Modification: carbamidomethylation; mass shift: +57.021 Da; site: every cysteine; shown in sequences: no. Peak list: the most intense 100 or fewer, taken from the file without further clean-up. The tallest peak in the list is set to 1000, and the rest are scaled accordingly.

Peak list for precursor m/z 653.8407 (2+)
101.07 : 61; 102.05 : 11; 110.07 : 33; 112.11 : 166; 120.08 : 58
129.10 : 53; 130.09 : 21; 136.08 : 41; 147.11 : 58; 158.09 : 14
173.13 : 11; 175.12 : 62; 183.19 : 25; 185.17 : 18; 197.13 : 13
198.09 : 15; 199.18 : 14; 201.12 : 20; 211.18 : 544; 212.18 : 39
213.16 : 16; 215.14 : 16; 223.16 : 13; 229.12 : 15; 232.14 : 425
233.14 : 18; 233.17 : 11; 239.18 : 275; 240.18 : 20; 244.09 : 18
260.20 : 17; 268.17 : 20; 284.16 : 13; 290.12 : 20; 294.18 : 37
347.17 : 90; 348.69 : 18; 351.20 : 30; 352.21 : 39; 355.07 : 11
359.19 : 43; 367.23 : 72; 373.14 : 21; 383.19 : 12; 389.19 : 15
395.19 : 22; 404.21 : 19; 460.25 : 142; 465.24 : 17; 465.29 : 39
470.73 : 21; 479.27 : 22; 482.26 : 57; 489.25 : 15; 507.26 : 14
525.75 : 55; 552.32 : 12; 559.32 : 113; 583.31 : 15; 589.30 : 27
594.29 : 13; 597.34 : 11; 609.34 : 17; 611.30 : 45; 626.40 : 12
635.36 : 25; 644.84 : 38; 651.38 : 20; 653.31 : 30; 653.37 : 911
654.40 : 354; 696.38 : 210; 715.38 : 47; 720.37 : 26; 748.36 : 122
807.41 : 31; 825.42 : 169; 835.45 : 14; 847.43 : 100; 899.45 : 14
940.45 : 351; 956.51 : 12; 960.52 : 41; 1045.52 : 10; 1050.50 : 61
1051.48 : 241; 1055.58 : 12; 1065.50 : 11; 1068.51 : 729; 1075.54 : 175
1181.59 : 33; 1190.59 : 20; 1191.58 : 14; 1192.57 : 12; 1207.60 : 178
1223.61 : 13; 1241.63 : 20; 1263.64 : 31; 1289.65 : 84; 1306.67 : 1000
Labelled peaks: [(1306.67, "precursor"), (1068.51, "y9"), (211.18, "a2"), (232.14, "y2"), (940.45, "y8"), (239.18, "b2"), (1051.48, "y9-NH3"), (696.38, "y6"), (1075.54, "b9"), (825.42, "y7"), (460.25, "y4"), (748.36, "b6"), (559.32, "y5"), (847.43, "b7"), (347.17, "y3"), (367.23, "b3"), (175.12, "y1"), (101.07, "imm(Q)"), (1050.50, "y9-H2O"), (482.26, "b4"), (525.75, "y9-H2O^2"), (611.30, "b5"), (960.52, "b8"), (212.18, "a2 iso1"), (644.84, "precursor-H2O^2"), (110.07, "imm(H)"), (1181.59, "y10"), (807.41, "y7-H2O"), (720.37, "a6"), (470.73, "y8^2"), (373.14, "int. QDE"), (240.18, "b2 iso1"), (201.12, "int. ID-CO"), (348.69, "y6^2"), (244.09, "int. QD"), (185.17, "int. VI-CO"), (233.14, "y2 iso1"), (465.24, "int. HVID"), (213.16, "int. VI"), (229.12, "int. ID"), (583.31, "a5"), (158.09, "y1-NH3"), (102.05, "imm(E)")]
What it could be:
* [+26.0157]-VLQDEHVIDGR (prob. 0.60)
Neutral mass: 1305.667 Da

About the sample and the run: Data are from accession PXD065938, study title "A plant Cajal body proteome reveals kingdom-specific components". The sample was prepared from Nicotiana benthamiana. The sample: material: leaf nuclear fractions and isolated Cajal bodies; extract: fluorescence-activated sorted nuclei and particles, crosslink reversed; method: label-free, Orbitrap Exploris 480, top20 HCD; pooled peak list. Enzymatic digestion was performed using trypsin. The peak lists were processed by MaxQuant, which moves fragments of known charge to their 1+ m/z.